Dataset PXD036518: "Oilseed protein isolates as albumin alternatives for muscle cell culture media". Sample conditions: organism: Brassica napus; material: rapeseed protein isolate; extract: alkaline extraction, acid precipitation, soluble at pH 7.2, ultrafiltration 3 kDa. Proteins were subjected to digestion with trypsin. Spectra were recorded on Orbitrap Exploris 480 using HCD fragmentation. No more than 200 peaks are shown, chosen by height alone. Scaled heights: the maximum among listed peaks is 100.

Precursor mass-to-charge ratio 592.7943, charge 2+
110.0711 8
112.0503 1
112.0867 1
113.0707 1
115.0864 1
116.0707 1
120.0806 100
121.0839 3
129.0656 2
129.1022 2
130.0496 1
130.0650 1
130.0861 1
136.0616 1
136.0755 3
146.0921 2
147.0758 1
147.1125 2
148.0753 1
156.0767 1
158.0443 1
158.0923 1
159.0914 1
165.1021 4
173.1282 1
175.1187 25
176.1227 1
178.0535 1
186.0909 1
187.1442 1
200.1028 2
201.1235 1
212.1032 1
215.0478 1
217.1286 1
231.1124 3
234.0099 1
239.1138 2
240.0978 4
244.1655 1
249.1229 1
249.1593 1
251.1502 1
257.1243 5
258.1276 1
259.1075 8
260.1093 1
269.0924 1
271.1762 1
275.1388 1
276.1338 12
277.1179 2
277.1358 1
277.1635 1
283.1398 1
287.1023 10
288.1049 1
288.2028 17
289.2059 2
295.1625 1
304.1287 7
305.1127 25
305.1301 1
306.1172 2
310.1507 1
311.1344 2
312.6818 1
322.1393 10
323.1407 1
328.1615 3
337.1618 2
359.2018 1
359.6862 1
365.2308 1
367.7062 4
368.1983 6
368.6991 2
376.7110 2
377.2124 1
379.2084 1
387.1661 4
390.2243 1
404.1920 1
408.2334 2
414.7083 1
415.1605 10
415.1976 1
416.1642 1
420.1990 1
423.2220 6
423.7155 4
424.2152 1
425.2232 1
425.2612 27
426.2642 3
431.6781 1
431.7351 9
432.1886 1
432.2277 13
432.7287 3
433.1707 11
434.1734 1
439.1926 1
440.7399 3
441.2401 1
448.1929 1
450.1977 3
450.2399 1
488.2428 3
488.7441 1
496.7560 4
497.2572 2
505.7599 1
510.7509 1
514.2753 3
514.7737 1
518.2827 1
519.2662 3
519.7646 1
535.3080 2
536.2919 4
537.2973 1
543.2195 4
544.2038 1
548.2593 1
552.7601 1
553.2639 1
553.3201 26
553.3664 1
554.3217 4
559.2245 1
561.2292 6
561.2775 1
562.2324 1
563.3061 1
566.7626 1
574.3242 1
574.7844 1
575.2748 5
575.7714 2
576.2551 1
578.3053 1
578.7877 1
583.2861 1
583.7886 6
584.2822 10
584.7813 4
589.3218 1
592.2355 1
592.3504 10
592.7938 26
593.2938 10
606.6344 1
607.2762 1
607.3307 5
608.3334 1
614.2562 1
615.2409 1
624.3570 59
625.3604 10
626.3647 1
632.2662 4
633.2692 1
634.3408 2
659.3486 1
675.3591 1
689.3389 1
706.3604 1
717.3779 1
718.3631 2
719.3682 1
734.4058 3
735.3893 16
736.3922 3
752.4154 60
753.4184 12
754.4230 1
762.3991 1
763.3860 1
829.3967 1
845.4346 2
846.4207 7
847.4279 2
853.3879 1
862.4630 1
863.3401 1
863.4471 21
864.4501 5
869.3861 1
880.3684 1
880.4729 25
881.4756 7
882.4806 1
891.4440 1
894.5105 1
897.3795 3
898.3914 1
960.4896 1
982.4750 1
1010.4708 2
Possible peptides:
  (fo)-EFQQAQHLR	0.90
PTMs: formylation on the N-terminus; Error: +0.5 ppm; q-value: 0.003
Interpreted peaks: imm. H (110.0711), imm. R-NH3 (112.0867), imm. F (120.0806), imm. F iso1 (121.0839), a1 (130.0496), b1 (158.0443), y1-NH3 (158.0923), y1 (175.1187), y1 iso1 (176.1227), int QA (200.1028), int HL (251.1502), int QQ (257.1243), int QQ iso1 (258.1276), y2-NH3 (271.1762), int FQ (276.1338), a2 (277.1179), int FQ iso1 (277.1358), y4^2+ (277.1635), b2-H2O (287.1023), b2-H2O iso1 (288.1049), y2 (288.2028), y2 iso1 (289.2059), b2 (305.1127), b2 iso1 (306.1172), y5^2+ (312.6818), int QQA (328.1615), int AQH (337.1618), y6-NH3^2+ (368.1983), y6-NH3^2+ iso1 (368.6991), y6^2+ (376.7110), y6^2+ iso1 (377.2124), int QHL (379.2084), int FQQ (404.1920), y3-NH3 (408.2334), b3-H2O (415.1605), b3-H2O iso1 (416.1642), y3 (425.2612), y3 iso1 (426.2642), y7-NH3^2+ (432.2277), y7-NH3^2+ iso1 (432.7287), b3 (433.1707), b3 iso1 (434.1734), y7^2+ (440.7399), y7^2+ iso1 (441.2401), y8-NH3^2+ (505.7599), y8^2+ (514.2753), y8^2+ iso1 (514.7737), y4-H2O (535.3080), y4-NH3 (536.2919), y4-NH3 iso1 (537.2973), b4-H2O (543.2195), b4-NH3 (544.2038), y4 (553.3201), y4 iso1 (554.3217), b4 (561.2292), b4 iso1 (562.2324), parent-H2O^2+ (583.7886), parent-NH3^2+ (584.2822), parent-NH3^2+ iso1 (584.7813), parent^2+ (592.7938), parent^2+ iso1 (593.2938), y5-NH3 (607.3307), y5-NH3 iso1 (608.3334), b5-H2O (614.2562), b5-NH3 (615.2409), y5 (624.3570), y5 iso1 (625.3604), y5 iso2 (626.3647), b5 (632.2662), b5 iso1 (633.2692), y6-NH3 (735.3893), y6-NH3 iso1 (736.3922), y6 (752.4154), y6 iso1 (753.4184), y6 iso2 (754.4230), y7-NH3 (863.4471), y7-NH3 iso1 (864.4501), a7 (869.3861), y7 (880.4729), y7 iso1 (881.4756), y7 iso2 (882.4806), b7 (897.3795), a8 (982.4750), b8 (1010.4708)